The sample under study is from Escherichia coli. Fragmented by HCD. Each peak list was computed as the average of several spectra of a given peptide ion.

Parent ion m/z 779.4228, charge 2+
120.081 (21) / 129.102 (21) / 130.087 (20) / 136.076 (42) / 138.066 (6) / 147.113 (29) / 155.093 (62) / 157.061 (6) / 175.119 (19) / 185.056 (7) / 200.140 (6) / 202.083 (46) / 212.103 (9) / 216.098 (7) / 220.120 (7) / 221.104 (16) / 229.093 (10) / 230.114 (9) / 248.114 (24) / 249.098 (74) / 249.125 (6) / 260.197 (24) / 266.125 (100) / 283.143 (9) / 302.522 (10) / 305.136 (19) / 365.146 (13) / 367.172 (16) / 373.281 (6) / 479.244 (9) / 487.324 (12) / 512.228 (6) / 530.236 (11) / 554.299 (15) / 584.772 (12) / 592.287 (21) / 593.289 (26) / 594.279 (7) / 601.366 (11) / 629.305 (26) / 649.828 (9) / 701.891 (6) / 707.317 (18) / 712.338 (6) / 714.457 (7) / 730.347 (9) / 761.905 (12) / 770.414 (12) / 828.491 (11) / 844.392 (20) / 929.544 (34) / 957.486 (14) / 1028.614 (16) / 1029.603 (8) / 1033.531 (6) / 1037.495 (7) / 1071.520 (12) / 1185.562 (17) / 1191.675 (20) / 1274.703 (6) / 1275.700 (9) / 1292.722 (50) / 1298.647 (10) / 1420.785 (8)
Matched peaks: 129.102 [y1-18] | 130.087 [y1-17] | 136.076 [Imm-Y] | 147.113 [y1] | 212.103 [int(QT-18)] | 216.098 [int(TN)] | 229.093 [int(NN)] | 230.114 [int(QT)] | 248.114 [b2-18] | 249.098 [b2-17] | 260.197 [y2] | 266.125 [b2] | 367.172 [b3] | 373.281 [y3] | 479.244 [b8(2+)] | 487.324 [y4] | 512.228 [b4-18] | 530.236 [b4] | 584.772 [b10-17(2+)] | 593.289 [b10(2+)] | 601.366 [y5] | 629.305 [b5] | 649.828 [b11(2+)] | 701.891 [y12-18(2+)] | 712.338 [b6-18] | 714.457 [y6] | 730.347 [b6] | 770.414 [precursor-18(2+)] | 828.491 [y7] | 844.392 [b7] | 929.544 [y8] | 957.486 [b8] | 1028.614 [y9] | 1029.603 [y9 M+1] | 1071.520 [b9] | 1185.562 [b10] | 1191.675 [y10] | 1274.703 [y11-18] | 1275.700 [y11-17] | 1292.722 [y11] | 1298.647 [b11] | 1420.785 [y12]
Best match: HQTYVTNLNNLIK
Estimated confidence: firm
Modifications: none
From protein: Superoxide dismutase [Fe] (sodB, P0AGD3)
Taxon: Escherichia coli
Order not fixed by the main ion series: none